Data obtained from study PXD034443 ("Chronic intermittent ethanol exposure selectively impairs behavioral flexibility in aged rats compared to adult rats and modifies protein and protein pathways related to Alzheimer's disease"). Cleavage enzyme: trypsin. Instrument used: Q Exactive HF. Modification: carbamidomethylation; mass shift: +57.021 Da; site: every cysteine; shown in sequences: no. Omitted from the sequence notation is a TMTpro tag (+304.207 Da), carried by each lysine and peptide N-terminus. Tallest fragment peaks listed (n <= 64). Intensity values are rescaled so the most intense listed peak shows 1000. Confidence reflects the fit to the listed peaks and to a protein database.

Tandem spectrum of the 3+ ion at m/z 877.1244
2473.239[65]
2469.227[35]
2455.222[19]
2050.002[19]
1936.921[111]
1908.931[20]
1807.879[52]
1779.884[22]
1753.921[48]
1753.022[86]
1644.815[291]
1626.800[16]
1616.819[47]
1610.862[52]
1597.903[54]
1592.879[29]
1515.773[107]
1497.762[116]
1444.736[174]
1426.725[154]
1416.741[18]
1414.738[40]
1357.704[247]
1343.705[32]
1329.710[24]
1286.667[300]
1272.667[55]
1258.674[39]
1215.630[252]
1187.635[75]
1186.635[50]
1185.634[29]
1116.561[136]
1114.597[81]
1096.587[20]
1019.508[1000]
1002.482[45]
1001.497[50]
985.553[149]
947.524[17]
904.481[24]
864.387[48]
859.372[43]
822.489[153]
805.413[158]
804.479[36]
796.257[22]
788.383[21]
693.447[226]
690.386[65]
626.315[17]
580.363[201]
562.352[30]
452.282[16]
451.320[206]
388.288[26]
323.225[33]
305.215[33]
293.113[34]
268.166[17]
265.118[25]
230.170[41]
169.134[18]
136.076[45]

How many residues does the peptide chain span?
Residue count: 18.

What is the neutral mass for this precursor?
2628.351 Da, calculated as (m/z − 1.00728) × 3.

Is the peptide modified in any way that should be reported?
No modifications to list.

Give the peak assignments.
451.320: y(1), 580.363: y(2), 693.447: y(3), 822.489: y(4), 985.553: y(5), 1114.597: y(6), 1185.634: y(7), 1272.667: y(8), 1343.705: y(9), 1414.738: y(10), 1610.862: y(12), 690.386: b(3), 805.413: b(4), 904.481: b(5), 1019.508: b(6), 1116.561: b(7), 1215.630: b(8), 1286.667: b(9), 1357.704: b(10), 1444.736: b(11), 1515.773: b(12), 1644.815: b(13), 1807.879: b(14), 1936.921: b(15), 2050.002: b(16), 562.352: y(2)-H2O, 804.479: y(4)-H2O, 1096.587: y(6)-H2O, 788.383: b(4)-NH3, 1001.497: b(6)-H2O, 1002.482: b(6)-NH3, 1426.725: b(11)-H2O, 1497.762: b(12)-H2O, 1626.800: b(13)-H2O, 1187.635: a(8), 1258.674: a(9), 1329.710: a(10), 1416.741: a(11), 1616.819: a(13), 1779.884: a(14), 1908.931: a(15), 265.118: int(EY-CO), 268.166: int(PVA), 293.113: int(EY), 136.076: immonium Y, 305.215: cleaved tag

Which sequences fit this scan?
RNDDVDPVAASAEYELEK
Chance of being right: 99%

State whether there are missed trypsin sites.
The sequence shows 1: after R1.

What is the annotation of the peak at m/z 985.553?
m/z 985.553 represents y(5), namely the last 5 residues (YELEK), charge 1+.

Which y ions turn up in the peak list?
y1, y2, y3, y4, y5, y6, y7, y8, y9, y10 and y12.

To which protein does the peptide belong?
Neurabin-1 (Ppp1r9a, O35867), residues 479 to 496.